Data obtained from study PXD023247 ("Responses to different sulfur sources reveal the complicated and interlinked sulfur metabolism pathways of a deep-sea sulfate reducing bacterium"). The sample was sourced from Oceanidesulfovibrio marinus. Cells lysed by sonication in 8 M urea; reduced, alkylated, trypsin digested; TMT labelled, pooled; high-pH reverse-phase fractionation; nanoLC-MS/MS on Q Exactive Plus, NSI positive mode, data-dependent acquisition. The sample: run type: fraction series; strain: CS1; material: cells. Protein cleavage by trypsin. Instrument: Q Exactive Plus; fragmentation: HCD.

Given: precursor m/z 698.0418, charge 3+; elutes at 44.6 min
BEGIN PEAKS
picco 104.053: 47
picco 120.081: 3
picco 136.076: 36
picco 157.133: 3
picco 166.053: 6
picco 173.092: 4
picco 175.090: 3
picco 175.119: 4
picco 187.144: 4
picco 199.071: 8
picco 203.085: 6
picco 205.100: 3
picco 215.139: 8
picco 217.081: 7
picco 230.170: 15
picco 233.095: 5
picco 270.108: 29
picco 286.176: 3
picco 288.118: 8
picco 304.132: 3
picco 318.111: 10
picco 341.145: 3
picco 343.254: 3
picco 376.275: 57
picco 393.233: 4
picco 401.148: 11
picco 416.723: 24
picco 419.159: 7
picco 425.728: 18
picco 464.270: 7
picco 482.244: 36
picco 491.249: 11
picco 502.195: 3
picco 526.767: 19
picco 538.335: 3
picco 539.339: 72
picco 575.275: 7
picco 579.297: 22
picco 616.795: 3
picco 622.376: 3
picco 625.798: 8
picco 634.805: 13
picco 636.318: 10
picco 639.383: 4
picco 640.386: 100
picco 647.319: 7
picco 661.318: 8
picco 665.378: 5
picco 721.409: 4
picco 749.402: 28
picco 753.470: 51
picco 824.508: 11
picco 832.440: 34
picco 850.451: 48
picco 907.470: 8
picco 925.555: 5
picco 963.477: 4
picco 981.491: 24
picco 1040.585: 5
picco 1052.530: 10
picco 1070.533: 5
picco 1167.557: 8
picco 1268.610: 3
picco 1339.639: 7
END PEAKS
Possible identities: {"(+229.16)-YADGLTMADTAITYK(+229.16)": "almost certain"}
Modifications: a TMT 6/10/11-plex tag on the N-terminus and a TMT 6/10/11-plex tag on K15
Formula: C88[13C]8H152N18[15N]2O29S
Intensity explained: 77%
Ion assignments:
* 640.386 = y3
* 539.339 = y2
* 376.275 = y1
* 753.470 = y4
* 850.451 = b6
* 104.053 = M immonium
* 136.076 = Y immonium
* 832.440 = b6-H2O
* 270.108 = internal ADT-H2O
* 749.402 = b5
* 981.491 = b7
* 579.297 = b3
* 230.170 = cleaved tag
* 824.508 = y5
* 636.318 = b4
* 1052.530 = b8
* 318.111 = internal MAD
* 1167.557 = b9
* 288.118 = internal ADT
* 199.071 = internal DT-H2O
* 215.139 = internal LT
* 217.081 = internal DT
* 1339.639 = b11
* 419.159 = internal TMAD
* 464.270 = b2
* 203.085 = internal MA
* 233.095 = internal TM
* 1040.585 = y7
* 925.555 = y6
* 963.477 = b7-H2O
* 173.092 = internal TA
* 393.233 = b1
* 721.409 = a5
* 187.144 = internal LT-CO
* 1268.610 = b10
* 175.090 = internal MA-CO
* 205.100 = internal TM-CO
* 304.132 = internal TMA
* 622.376 = y3-H2O
* 286.176 = internal TAI